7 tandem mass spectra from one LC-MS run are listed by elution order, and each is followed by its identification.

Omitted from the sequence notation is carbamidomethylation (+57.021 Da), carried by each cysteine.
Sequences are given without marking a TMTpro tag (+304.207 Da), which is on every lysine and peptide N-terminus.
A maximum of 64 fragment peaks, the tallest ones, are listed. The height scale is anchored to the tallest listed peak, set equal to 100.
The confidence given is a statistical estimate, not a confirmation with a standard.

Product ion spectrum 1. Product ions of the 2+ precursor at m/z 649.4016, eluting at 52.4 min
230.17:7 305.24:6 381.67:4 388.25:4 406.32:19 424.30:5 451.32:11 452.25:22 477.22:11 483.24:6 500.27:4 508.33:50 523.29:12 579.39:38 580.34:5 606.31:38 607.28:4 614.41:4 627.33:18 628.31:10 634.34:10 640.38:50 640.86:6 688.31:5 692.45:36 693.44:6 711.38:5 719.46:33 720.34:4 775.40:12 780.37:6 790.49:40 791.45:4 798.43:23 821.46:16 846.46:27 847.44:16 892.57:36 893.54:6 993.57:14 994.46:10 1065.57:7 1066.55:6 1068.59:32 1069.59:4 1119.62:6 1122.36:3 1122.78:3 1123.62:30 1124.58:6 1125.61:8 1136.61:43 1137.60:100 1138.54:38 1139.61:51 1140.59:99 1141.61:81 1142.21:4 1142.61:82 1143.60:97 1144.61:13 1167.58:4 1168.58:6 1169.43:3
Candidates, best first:
1. TAELAGK (99%)
Assigned peaks:
406.32,b(1)
451.32,y(1)
477.22,b(2)
508.33,y(2)
579.39,y(3)
580.34,y(3) isotope
606.31,b(3)
607.28,b(3) isotope
640.38,precursor-H2O++
692.45,y(4)
693.44,y(4) isotope
719.46,b(4)
720.34,b(4) isotope
790.49,b(5)
791.45,b(5) isotope
821.46,y(5)
892.57,y(6)
893.54,y(6) isotope

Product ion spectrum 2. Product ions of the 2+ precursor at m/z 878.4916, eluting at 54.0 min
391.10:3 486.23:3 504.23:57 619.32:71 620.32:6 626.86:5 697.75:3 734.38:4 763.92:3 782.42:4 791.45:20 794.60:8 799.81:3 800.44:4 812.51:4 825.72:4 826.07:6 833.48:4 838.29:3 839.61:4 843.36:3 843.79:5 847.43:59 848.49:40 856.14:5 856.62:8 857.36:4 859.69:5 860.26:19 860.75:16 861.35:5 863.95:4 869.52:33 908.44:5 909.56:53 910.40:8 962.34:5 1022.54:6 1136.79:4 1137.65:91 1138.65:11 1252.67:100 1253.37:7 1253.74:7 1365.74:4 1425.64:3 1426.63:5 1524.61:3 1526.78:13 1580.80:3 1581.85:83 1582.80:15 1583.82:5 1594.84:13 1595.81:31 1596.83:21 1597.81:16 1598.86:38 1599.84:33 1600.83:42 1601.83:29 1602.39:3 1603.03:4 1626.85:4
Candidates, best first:
1. GKDIDDITDR (99%)
Assigned peaks:
391.10,y(3)
486.23,y(4)-H2O
504.23,y(4)
619.32,y(5)
620.32,y(5) isotope
626.86,b(6)++
734.38,y(6)
791.45,b(9)++
794.60,b(2)
847.43,y(7)
848.49,y(7) isotope
869.52,precursor-H2O++
909.56,b(3)
910.40,b(3) isotope
962.34,y(8)
1022.54,b(4)
1137.65,b(5)
1138.65,b(5) isotope
1252.67,b(6)
1365.74,b(7)
1581.85,b(9)
1582.80,b(9) isotope

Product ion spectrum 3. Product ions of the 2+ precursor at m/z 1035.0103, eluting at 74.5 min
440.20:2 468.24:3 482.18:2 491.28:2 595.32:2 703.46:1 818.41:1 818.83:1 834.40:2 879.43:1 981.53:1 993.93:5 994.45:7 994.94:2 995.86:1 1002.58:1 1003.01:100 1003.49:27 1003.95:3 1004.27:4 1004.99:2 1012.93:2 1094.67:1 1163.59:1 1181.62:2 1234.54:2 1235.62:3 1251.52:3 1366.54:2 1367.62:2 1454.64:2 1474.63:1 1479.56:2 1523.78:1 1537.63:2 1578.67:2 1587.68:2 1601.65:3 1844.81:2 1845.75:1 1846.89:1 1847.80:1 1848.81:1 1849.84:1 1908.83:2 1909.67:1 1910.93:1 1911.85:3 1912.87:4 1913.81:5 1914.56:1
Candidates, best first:
1. YM[+15.9949]SWSNTNGLLGSYR (90%)
Assigned peaks:
468.24,b(1)
482.18,y(4)
1181.62,y(11)
1367.62,y(12)
1454.64,y(13)
1474.63,b(10)
1601.65,y(14)

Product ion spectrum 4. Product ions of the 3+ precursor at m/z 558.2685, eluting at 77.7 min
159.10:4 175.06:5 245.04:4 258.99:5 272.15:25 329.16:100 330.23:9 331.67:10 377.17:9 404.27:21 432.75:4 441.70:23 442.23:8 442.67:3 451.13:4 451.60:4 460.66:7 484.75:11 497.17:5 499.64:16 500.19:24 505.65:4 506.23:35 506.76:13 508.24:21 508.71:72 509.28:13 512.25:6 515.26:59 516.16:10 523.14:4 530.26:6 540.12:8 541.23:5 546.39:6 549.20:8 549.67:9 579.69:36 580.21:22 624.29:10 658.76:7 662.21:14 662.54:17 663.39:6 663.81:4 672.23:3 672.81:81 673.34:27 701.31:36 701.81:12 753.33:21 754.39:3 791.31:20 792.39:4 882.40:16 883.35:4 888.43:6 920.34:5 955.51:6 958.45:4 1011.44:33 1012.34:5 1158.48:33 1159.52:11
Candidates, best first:
1. GFDEEEFWGPR (99%)
Assigned peaks:
159.10,W immonium
175.06,y(1)
272.15,y(2)
329.16,y(3)
331.67,y(5)++
377.17,b(4)++
432.75,b(5)-H2O++
441.70,b(5)++
460.66,y(7)++
506.23,b(6)++
515.26,y(4)
516.16,y(4) isotope
579.69,b(7)++
624.29,b(3)
662.21,y(5)
663.81,b(8)-H2O++
672.81,b(8)++
701.31,b(9)++
753.33,b(4)
754.39,b(4) isotope
791.31,y(6)
792.39,y(6) isotope
882.40,b(5)
883.35,b(5) isotope
920.34,y(7)
1011.44,b(6)
1012.34,b(6) isotope
1158.48,b(7)
1159.52,b(7) isotope

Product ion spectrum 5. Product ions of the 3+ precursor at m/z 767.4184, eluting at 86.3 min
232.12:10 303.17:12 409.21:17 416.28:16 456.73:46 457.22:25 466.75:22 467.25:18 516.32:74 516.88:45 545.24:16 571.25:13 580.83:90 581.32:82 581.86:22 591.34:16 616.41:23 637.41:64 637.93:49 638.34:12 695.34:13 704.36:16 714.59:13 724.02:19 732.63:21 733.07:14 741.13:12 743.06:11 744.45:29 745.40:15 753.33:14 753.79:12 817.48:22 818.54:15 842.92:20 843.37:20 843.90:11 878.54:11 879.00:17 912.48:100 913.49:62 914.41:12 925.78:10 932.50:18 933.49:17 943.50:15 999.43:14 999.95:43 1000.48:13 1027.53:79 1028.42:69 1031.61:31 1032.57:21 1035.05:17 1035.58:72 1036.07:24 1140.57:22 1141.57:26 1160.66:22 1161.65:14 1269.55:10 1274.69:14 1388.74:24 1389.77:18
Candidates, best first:
1. SAQLLDVEIDPAGAAEIAGR (99%)
Assigned peaks:
232.12,y(2)
303.17,y(3)
416.28,y(4)
456.73,y(10)++
516.32,b(7)++
545.24,y(5)
580.83,b(8)++
591.34,b(3)
616.41,y(6)
637.41,b(9)++
695.34,b(10)++
704.36,b(4)
744.45,y(8)
745.40,y(8) isotope
817.48,b(5)
818.54,b(5) isotope
842.92,b(14)++
878.54,b(15)++
912.48,y(10)
913.49,y(10) isotope
932.50,b(6)
999.95,b(17)++
1027.53,y(11)
1031.61,b(7)
1032.57,b(7) isotope
1035.05,b(18)++
1140.57,y(12)
1160.66,b(8)
1161.65,b(8) isotope
1269.55,y(13)
1388.74,b(10)
1389.77,b(10) isotope

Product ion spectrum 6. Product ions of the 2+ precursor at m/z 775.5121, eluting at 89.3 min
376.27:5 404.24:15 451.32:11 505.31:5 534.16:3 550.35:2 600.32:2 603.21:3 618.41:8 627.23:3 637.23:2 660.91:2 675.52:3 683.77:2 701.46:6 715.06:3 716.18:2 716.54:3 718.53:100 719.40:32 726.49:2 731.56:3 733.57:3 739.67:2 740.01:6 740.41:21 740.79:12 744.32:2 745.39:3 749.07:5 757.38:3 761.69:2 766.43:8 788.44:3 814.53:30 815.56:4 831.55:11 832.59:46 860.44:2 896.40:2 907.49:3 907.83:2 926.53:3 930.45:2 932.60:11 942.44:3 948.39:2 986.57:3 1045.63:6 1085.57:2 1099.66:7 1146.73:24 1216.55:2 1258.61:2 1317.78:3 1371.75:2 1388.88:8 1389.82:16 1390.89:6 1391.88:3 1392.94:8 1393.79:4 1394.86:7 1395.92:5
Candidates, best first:
1. VTLTIPGLK (99%)
Assigned peaks:
376.27,a(1)
404.24,b(1)
451.32,y(1)
505.31,b(2)
600.32,b(3)-H2O
618.41,b(3)
718.53,y(4)
814.53,b(5)-H2O or y(5)-NH3
831.55,y(5)
832.59,b(5)
932.60,y(6)
986.57,b(7)
1045.63,y(7)
1099.66,b(8)
1146.73,y(8)

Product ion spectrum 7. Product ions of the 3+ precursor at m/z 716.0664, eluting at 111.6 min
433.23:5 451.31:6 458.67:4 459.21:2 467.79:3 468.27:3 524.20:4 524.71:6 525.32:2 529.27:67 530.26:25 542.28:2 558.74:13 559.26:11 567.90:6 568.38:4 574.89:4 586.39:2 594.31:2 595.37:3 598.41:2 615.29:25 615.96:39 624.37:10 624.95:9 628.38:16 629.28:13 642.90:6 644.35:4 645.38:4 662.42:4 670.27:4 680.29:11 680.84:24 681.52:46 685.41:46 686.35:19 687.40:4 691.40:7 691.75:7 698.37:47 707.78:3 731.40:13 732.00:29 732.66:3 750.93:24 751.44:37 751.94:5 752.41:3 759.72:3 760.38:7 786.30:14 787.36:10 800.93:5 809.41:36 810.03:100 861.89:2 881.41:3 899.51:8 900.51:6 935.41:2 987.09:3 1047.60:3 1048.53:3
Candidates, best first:
1. GDWATVLSLLTGVPDAAR (90%)
Assigned peaks:
529.27,y(5)
530.26,y(5) isotope
615.29,b(9)-H2O++
624.37,b(9)++
628.38,y(6)
645.38,b(3)-H2O
680.84,b(10)++
685.41,y(7)
686.35,y(7) isotope
731.40,b(11)++
750.93,b(12)-H2O++
786.30,y(8)
809.41,b(13)++
899.51,y(9)
900.51,y(9) isotope
1047.60,b(7)

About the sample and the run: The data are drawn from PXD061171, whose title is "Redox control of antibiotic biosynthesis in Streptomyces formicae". This one is from Streptomyces formicae. Recorded for this sample: material: whole-cell biomass; medium: SFM agar; time: 5 days growth. Peptides were produced with trypsin as the protease. MS/MS on Orbitrap Eclipse, fragmentation by CID. Fragments were measured at unit resolution, so match them within 0.5 m/z.